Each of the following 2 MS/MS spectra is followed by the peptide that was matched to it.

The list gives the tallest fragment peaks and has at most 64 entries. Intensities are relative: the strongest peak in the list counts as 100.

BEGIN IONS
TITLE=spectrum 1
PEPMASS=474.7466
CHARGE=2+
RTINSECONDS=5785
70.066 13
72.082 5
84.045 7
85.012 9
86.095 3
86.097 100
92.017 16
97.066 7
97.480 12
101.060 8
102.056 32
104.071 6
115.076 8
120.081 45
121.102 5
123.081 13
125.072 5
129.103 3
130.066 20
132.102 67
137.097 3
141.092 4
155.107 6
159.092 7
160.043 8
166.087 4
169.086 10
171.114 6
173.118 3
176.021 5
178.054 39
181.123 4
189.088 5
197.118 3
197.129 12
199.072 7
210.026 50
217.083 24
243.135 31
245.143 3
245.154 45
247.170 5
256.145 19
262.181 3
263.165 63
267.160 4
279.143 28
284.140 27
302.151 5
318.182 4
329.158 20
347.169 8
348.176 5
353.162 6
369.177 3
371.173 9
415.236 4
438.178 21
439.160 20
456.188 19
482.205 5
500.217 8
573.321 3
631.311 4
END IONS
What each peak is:
immonium P	70.066
immonium E-18	84.045
immonium L/I	86.097
immonium E	102.056
immonium F	120.081
y1	132.102
immonium W	159.092
b2	171.114
y2-18	243.135
internal GFP	302.151
b3	318.182
y3	348.176
internal PWS-18	353.162
internal PWS	371.173
b4	415.236
internal PWSE	500.217
y5	631.311
Call: IGFPWSEI
Certainty: good

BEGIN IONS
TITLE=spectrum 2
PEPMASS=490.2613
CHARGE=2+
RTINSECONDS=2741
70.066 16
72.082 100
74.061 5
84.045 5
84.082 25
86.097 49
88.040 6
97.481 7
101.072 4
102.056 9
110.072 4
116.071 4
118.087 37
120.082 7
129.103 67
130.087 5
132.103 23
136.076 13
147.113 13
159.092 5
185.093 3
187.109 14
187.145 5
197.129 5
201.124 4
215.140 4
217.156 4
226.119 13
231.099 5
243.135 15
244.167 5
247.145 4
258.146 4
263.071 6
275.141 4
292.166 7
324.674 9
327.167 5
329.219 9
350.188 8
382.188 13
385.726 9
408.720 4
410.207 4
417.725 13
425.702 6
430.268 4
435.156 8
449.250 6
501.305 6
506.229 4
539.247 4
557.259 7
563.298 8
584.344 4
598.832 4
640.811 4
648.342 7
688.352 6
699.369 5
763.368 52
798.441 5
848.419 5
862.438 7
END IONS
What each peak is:
immonium V	72.082
immonium T	74.061
immonium K-17	84.082
immonium D	88.040
y1	118.087
y2	217.156
b6(2+)	324.674
b3	329.219
b7(2+)	382.188
b4	430.268
internal TAM(+15.99)D	435.156
b5	501.305
b6-64	584.344
b6	648.342
b7-64	699.369
b7	763.368
b8-64	798.441
b8	862.438
Call: KTVTAM(+15.99)DVV
Certainty: firm

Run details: Inner skeleton pieces sonicated in urea/bicarbonate, reduced with TCEP, alkylated with iodoacetamide, trypsin digested, desalted on spin columns; label-free nanoLC-MS/MS on a fused silica capillary column with Q Exactive Plus. Conditions of this sample: organism: Montipora capitata; material: skeletal matrix; treatment: non-bleached. The peptides come from proteins digested with trypsin. Fragmentation: HCD.